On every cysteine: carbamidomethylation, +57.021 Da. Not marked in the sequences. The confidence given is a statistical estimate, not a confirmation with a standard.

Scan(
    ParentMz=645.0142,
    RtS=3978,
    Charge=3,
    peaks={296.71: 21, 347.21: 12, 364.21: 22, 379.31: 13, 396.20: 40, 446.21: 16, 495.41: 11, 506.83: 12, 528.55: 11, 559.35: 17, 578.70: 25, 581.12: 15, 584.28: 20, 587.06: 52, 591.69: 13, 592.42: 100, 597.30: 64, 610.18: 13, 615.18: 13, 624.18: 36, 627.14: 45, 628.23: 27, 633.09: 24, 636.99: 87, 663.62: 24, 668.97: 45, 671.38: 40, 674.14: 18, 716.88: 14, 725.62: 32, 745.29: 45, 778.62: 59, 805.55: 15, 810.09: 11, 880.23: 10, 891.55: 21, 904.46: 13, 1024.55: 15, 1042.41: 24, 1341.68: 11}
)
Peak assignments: 495.41 is y4, 592.42 is y5, 296.71 is y5^2, 663.62 is y6, 778.62 is y7, 891.55 is y8, 446.21 is y8^2, 668.97 is y13^2, 725.62 is y14^2, 880.23 is y17^2, 597.30 is b6, 1042.41 is b11, 578.70 is b12^2, 1341.68 is b14, 671.38 is b14^2, 1024.55 is b11-H2O, 627.14 is b13-H2O^2
Assignment: SSPVIIDASTAIDAPSNLR[Label:13C(6)]
Chance of being right: 0.90
Mods: a heavy SILAC label on R19
Chemical formula: C76[13C]6H139N23O30
Calculated mass: 1932.0259 Da
Precursor error: -2.7 ppm
Matched intensity: 51%
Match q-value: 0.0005
Protein match: Fibronectin (Fn1, P11276)
Protein positions: 1982-2000
Precursor neutral mass: 1932.021 Da

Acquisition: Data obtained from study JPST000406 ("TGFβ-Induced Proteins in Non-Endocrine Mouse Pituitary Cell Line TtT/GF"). In terms of species, the sample is from Mus musculus. Conditions of this sample: strain: TtT/GF; material: cultured cells; silac mix: vehicle (light) and TGFβ (heavy); fraction: fraction 3. The sample was digested using trypsin. The measurements were made on LTQ Orbitrap. Fragments were measured at unit resolution, so match them within 0.5 m/z.